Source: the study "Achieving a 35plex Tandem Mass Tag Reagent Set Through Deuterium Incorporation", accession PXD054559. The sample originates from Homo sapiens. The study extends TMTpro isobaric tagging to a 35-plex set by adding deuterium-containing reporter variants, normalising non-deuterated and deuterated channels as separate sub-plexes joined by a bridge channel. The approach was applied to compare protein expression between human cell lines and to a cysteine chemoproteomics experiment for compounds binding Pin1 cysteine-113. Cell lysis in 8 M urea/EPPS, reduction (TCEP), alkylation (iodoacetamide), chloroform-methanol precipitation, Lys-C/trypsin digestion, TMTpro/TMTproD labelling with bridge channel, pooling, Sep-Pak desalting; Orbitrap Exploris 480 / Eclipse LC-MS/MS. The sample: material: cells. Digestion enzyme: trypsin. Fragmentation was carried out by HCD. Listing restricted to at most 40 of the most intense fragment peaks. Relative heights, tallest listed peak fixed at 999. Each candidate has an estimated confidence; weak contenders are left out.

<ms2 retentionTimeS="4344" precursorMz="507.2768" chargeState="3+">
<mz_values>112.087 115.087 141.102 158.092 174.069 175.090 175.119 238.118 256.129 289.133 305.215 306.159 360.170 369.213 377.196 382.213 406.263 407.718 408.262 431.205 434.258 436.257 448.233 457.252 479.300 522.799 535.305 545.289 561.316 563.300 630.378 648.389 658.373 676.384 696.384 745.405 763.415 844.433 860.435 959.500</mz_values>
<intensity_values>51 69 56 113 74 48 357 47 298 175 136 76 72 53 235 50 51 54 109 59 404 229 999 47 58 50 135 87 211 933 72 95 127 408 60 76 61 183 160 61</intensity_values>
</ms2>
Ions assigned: 175.12 (y(1)), 306.16 (y(2)), 377.20 (y(3)), 448.23 (y(4)), 561.32 (y(5)), 844.43 (y(8)), 434.26 (b(1)), 563.30 (b(2)), 676.38 (b(3)), 763.42 (b(4)), 860.44 (b(5)), 959.50 (b(6)), 158.09 (y(1)-NH3), 289.13 (y(2)-NH3), 360.17 (y(3)-NH3), 431.21 (y(4)-NH3), 545.29 (b(2)-H2O), 658.37 (b(3)-H2O), 745.41 (b(4)-H2O), 406.26 (a(1)), 535.31 (a(2)), 648.39 (a(3)), 112.09 (imm. R-NH3), 305.22 (cleaved tag)
Possible identities:
1. [TMTpro]-EELSN[Ammonia-loss]VLAAMR	moderate